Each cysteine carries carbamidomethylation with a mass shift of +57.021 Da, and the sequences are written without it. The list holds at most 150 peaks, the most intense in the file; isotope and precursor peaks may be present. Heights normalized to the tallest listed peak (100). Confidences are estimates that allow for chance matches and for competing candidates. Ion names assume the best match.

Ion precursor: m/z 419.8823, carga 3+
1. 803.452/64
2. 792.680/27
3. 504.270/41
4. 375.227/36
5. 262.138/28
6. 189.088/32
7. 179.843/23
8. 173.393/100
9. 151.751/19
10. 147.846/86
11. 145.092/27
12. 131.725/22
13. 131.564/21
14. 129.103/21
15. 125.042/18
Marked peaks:
  262.138 y2 +N[Deamidated]K
  375.227 y3 +L
  504.270 y4 +E
  803.452 y7 +LSV
  129.103 y1-H2O
  189.088 a2
Likeliest peptide: DTTHLSVELN[Deamidated]K [strong, 90%]
Mods: deamidation on N10 | Share of listed intensity explained: 39% | Bond coverage: 4 of 10 | Protein: DsrE/DsrF-like family protein (FEAC_02130, A0A0D8FXH7) | Protein positions: 59-69 | Order not fixed by the main ion series: D1-H4, L5-V7, N10-K11

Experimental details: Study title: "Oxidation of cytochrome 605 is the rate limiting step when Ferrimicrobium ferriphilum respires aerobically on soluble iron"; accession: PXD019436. Sample source (organism): Ferrimicrobium acidiphilum DSM 19497. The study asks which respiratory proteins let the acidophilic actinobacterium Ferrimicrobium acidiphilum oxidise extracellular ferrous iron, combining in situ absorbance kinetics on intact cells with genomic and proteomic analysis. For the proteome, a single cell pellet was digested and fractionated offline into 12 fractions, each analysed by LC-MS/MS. Sample details: run type: fraction series; strain: DSM 19497; material: cells; fraction: basic reverse phase fraction 04. Protein digestion was performed with trypsin. Peptides were fragmented with HCD and the spectra were recorded on Orbitrap Fusion.